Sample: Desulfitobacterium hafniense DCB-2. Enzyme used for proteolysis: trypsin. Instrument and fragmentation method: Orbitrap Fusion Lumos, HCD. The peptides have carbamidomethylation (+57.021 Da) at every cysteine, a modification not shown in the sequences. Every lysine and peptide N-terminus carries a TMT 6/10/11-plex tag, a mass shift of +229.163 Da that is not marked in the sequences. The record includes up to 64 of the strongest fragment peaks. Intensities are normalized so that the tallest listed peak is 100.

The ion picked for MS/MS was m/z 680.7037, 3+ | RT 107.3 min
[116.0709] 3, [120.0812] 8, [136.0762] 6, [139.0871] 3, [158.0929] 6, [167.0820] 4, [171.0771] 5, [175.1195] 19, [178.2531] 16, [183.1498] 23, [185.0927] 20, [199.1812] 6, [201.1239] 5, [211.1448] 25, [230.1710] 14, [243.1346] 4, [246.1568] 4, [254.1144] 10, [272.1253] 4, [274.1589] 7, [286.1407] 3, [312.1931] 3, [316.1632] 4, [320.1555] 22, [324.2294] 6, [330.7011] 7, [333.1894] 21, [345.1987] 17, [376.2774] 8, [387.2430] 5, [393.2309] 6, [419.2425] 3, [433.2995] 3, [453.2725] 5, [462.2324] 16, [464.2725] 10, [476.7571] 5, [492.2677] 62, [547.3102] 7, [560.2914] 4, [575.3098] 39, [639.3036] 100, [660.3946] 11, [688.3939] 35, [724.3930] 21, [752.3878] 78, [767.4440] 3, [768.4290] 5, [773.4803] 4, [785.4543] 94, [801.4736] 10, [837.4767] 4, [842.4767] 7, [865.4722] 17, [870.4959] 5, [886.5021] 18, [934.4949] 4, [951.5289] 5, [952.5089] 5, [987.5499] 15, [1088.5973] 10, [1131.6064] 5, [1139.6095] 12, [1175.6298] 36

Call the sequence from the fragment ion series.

Since the precursor at m/z 680.7037 has charge 3+, its neutral mass is 2039.089 Da.

With water plus a proton (19.018) as the starting point, the y ladder from the C-terminus reads:
y1 175.1195: +156.1017 = R
y2 246.1568: +71.0373 = A
y3 333.1894: +87.0326 = S
y4 462.2324: +129.0430 = E
y(n) 785.4543: +323.2219 = a gap, left open
y(n) 886.5021: +101.0478 = T
y(n) 987.5499: +101.0478 = T
y(n) 1088.5973: +101.0474 = T
y(n) 1175.6298: +87.0325 = S
Beyond the last y ion, up to the whole peptide (MH+): 864.47 = a gap, left open

b series, read from the N-terminus, starting from a proton (1.007):
b1 345.1987: +344.1914 = D with the terminal +229.16
b2 492.2677: +147.0690 = F
b3 639.3036: +147.0359 = M(+15.99)
b4 752.3878: +113.0842 = L/I
b5 865.4722: +113.0844 = L/I
b6 952.5089: +87.0367 = S

Partial sequence: DFM[+15.9949]LLSTTT<323.2219>ESAR. Any L could be I.

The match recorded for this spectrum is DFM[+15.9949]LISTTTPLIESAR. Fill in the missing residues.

323.2219: PLI, 323.221 by calculation
Total: 2039.081 Da calculated, 2039.089 Da from the precursor.

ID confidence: 99%
Explained peaks: 120.0812 [imm F], 158.0929 [y1-NH3], 175.1195 [y1], 183.1498 [PL-CO internal], 201.1239 [IS internal], 211.1448 [PL internal], 230.1710 [cleaved tag], 243.1346 [IE internal], 246.1568 [y2], 312.1931 [TPL internal], 316.1632 [y3-NH3], 324.2294 [PLI internal], 333.1894 [y3], 345.1987 [b1], 393.2309 [y7^2], 453.2725 [PLIE internal], 462.2324 [y4], 464.2725 [a2], 492.2677 [b2], 639.3036 [b3], 688.3939 [b4-CH4SO], 724.3930 [a4], 752.3878 [b4], 767.4440 [y7-H2O], 768.4290 [y7-NH3], 785.4543 [y7], 801.4736 [b5-CH4SO], 837.4767 [a5], 865.4722 [b5], 886.5021 [y8], 934.4949 [b6-H2O], 952.5089 [b6], 987.5499 [y9], 1088.5973 [y10], 1175.6298 [y11]